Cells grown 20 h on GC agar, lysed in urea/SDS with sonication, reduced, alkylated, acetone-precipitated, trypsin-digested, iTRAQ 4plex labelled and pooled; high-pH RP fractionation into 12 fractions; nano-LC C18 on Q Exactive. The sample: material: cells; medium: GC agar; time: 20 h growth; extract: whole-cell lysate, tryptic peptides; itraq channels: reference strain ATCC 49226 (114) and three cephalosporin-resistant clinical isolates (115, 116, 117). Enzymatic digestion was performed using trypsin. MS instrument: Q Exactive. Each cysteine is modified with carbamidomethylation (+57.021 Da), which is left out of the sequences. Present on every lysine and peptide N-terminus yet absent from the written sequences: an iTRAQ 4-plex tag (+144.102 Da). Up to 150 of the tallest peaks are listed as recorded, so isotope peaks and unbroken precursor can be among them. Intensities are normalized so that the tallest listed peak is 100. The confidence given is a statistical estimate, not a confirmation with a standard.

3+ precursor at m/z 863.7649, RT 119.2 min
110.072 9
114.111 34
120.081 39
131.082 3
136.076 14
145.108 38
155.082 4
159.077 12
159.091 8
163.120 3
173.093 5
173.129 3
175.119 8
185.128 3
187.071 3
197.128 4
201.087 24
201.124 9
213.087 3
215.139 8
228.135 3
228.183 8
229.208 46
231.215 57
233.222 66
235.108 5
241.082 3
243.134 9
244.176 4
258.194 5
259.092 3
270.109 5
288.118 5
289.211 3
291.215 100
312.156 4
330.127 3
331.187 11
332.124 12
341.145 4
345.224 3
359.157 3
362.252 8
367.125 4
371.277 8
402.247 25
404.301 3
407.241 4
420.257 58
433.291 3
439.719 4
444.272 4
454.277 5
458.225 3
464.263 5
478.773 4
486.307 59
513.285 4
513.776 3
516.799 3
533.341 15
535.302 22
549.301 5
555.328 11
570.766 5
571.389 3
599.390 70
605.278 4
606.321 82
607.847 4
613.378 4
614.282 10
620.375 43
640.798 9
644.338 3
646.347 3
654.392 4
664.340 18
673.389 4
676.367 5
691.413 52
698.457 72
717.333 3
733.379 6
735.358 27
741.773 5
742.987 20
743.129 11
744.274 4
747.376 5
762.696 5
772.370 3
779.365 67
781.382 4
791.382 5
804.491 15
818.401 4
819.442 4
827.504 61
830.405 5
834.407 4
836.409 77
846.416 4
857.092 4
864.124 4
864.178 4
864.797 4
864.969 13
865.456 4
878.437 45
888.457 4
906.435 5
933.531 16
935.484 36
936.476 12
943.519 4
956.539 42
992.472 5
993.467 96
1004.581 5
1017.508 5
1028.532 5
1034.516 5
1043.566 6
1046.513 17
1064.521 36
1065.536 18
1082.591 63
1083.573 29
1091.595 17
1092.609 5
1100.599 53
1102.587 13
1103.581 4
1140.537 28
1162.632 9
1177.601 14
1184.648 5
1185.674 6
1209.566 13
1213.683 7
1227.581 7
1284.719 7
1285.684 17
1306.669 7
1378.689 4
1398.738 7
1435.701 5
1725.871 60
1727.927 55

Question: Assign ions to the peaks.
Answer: y1 at 291.215, y2 at 420.257, y3 at 533.341, y4 at 620.375, y5 at 691.413, y6 at 804.491, y7 at 933.531, y8 at 1004.581, y9 at 1091.595, y10 at 1162.632, y11^2 at 646.347, b1 at 244.176, b2 at 407.241, b3 at 464.263, b4 at 535.302, b5 at 664.340, b6 at 779.365, b7 at 878.437, b8 at 993.467, b9 at 1140.537, b10 at 1227.581, y2-H2O at 402.247, y5-H2O at 673.389, b10-H2O at 1209.566, internal SAE-H2O at 270.109, internal SAE at 288.118, internal DVD at 330.127, internal SAEA at 359.157, imm(F) at 120.081, imm(Y) at 136.076, whole tag at 145.108, reporter at 114.111

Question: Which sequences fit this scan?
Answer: VYGAEDVDFSAEASAEIASLEK
Certainty: 99%
Another precursor seems to contribute: LIDLVEESGIAEIEVTEGEEK, charge 3, m/z 864.13; its peaks: b2 at 371.277, b3 at 486.307, y3 at 549.301, b4 at 599.390, y4 at 606.321, b5 at 698.457, b6 at 827.504, y6 at 836.409, y7 at 935.484, b7 at 956.539, y8 at 1064.521, b9 at 1100.599, y9 at 1177.601, b10 at 1213.683, b11 at 1284.719